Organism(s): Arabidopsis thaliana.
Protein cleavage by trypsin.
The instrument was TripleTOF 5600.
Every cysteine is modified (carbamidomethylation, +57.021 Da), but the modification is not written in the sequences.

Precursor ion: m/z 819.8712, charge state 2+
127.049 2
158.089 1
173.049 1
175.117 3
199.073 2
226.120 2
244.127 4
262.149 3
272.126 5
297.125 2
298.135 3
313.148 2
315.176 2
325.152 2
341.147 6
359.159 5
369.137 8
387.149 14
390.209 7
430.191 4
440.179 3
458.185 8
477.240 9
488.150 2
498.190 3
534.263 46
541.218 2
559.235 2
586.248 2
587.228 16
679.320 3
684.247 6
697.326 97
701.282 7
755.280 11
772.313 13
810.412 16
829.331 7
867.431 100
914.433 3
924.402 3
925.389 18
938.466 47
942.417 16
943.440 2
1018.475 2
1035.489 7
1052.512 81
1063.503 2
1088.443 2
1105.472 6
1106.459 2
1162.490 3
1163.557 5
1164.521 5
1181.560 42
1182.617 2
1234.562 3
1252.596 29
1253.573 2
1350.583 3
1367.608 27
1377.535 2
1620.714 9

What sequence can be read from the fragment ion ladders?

Neutral precursor mass: 1637.728 Da, from m/z 819.8712 at charge 2+.

y ladder from the C-terminus, baseline water + proton = 19.018:
y1 175.117: +156.099 = R
y2 262.149: +87.032 = S
y3 390.209: +128.060 = Q
y4 477.240: +87.031 = S
y5 534.263: +57.023 = G
y6 697.326: +163.063 = Y
y7 810.412: +113.086 = L/I
y8 867.431: +57.019 = G
y9 938.466: +71.035 = A
y10 1052.512: +114.046 = N
y11 1181.560: +129.048 = E
y12 1252.596: +71.036 = A
y13 1367.608: +115.012 = D
The whole peptide (MH+) lies 271.13 above the last y ion, matching a mass that would fit D + R

b series, read from the N-terminus, beginning at a proton (1.007):
b 272.126: +271.119 = a mass that would fit D + R
b 387.149: +115.023 = D
b 458.185: +71.036 = A
b 587.228: +129.043 = E
b 701.282: +114.054 = N
b 772.313: +71.031 = A
b 829.331: +57.018 = G
b 942.417: +113.086 = L/I
b 1105.472: +163.055 = Y
b 1162.490: +57.018 = G

Together the steps give <gap 271.119>DAENAGLYGSQSR, with each open stretch written as its mass. L is written for L/I.

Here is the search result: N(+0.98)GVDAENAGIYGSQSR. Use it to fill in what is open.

271.119: N(+0.98)GV, 271.117 by calculation
Whole peptide: calculated 1637.728 Da, measured 1637.728.

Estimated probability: 99%
Explained peaks: y8 867.431, y6 697.326, y10 1052.512, y9 938.466, y5 534.263, y11 1181.560, y12 1252.596, y13 1367.608, b10-NH3 925.389, y7 810.412, b6 587.228, b10 942.417, b4 387.149, b8 772.313, b8-NH3 755.280, y4 477.240, b4-H2O 369.137, b5 458.185, b9 829.331, y3 390.209, b7 701.282, y10-NH3 1035.489, b11 1105.472, b7-NH3 684.247, y11-H2O 1163.557, a4 359.159, y11-NH3 1164.521, b3 272.126, a3 244.127, a5 430.191, y2 262.149, y6-H2O 679.320, y1 175.117, b10-H2O 924.402, y12-H2O 1234.562, b5-H2O 440.179, b12 1162.490, y13-NH3 1350.583, a6 559.235, b11-NH3 1088.443